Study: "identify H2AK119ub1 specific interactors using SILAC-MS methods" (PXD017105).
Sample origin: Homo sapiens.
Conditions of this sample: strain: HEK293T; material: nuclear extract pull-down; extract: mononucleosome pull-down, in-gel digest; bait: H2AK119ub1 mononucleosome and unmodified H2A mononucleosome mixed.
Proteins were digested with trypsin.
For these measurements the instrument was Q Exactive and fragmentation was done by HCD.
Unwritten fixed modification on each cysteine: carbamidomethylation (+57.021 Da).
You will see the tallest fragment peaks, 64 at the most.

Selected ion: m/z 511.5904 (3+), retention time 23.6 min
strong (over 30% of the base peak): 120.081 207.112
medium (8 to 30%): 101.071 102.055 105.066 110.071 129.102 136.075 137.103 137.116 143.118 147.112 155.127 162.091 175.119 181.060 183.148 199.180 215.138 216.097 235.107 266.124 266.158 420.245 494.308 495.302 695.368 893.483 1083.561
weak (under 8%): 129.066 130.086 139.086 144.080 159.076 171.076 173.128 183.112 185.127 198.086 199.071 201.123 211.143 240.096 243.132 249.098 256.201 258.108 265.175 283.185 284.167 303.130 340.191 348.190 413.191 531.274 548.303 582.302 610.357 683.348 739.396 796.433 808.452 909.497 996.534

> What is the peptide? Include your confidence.
#1 SFSQSSTLFQHQK[Label:13C(6)15N(2)] - high

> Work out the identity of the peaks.
101.071 = Imm-Q; 110.071 = Imm-H; 120.081 = Imm-F; 137.116 = y1-H2O+; 155.127 = y1+; 198.086 = int SQ-H2O; 207.112 = a2+; 215.138 = int TL; 216.097 = int SQ; 235.107 = b2+; 265.175 = y2-H2O+; 266.124 = int QH; 266.158 = y2-NH3+; 283.185 = y2+; 303.130 = int SQS; 348.190 = y5++; 413.191 = int FQH; 420.245 = y3+; 531.274 = y4-NH3+; 548.303 = y4+; 695.368 = y5+; 808.452 = y6+; 909.497 = y7+; 996.534 = y8+; 1083.561 = y9+

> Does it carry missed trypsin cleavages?
None present.

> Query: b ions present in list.
b2.

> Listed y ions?
y1, y2, y3, y4, y5, y6, y7, y8 and y9.